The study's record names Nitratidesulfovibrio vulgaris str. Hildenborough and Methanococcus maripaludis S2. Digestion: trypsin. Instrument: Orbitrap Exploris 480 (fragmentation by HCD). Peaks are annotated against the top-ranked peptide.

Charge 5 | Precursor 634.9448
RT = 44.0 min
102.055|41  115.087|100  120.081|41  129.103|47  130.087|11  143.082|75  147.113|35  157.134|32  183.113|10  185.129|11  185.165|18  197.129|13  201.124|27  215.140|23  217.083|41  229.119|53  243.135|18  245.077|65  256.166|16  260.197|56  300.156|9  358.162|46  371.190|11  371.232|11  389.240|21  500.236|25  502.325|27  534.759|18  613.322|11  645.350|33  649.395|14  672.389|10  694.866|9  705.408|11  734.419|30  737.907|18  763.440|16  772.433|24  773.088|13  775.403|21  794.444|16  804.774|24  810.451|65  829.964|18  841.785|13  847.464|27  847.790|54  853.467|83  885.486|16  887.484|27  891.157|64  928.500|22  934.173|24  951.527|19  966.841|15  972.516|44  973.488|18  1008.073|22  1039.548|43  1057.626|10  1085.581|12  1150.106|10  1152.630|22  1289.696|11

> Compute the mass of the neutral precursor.
The expression (m/z − 1.00728) × 5 evaluates to 3169.688 Da.

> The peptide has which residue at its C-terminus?
Lysine, K.

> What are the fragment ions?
{"y1 +K": 147.113, "y2 +I": 260.197, "y3 +E": 389.240, "y4 +I": 502.325, "y5 +F": 649.395, "y6 +N": 763.440, "y8 +FE": 1039.548, "y9 +I": 1152.630, "y10 +H": 1289.696, "y10^2": 645.350, "y12^2 +GK": 737.907, "y13^2 +L": 794.444, "y14^2 +A": 829.964, "y15^2 +D": 887.484, "y16^2 +K": 951.527, "y17^2 +L": 1008.073, "y17^3": 672.389, "y18^3 +V": 705.408, "y19^3 +S": 734.419, "y20^3 +N": 772.433, "y21^3 +N": 810.451, "y22^3 +E": 853.467, "y23^3 +L": 891.157, "y24^3 +E": 934.173, "y25^3 +D": 972.516, "b2 +AA": 143.082, "b3 +L": 256.166, "b4 +D": 371.190, "b5 +E": 500.236, "b6 +L": 613.322, "y1-18": 129.103, "y1-17": 130.087, "y3-18": 371.232, "a2": 115.087, "internal AL-28": 157.134, "internal AL": 185.129, "internal LD-28": 201.124, "internal EL-28": 215.140, "internal DE-28": 217.083, "internal LD": 229.119, "internal EL": 243.135, "internal DE": 245.077, "internal ALD": 300.156, "internal LDE": 358.162, "imm(E)": 102.055, "imm(F)": 120.081}

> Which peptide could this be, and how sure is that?
AALDELENNSVLKDALGKHIFENFIEIK
Match probability: 0.99

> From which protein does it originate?
Glutamine synthetase (glnA, O59648, Methanococcus maripaludis), residues 397 to 424.

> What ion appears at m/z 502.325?
You are looking at y4 at m/z 502.325, which corresponds to the last 4 residues (IEIK), charge 1+.

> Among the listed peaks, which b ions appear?
b2, b3, b4, b5 and b6.

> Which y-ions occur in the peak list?
y1, y2, y3, y4, y5, y6, y8, y9, y10, y12, y13, y14, y15, y16, y17, y18, y19, y20, y21, y22, y23, y24 and y25.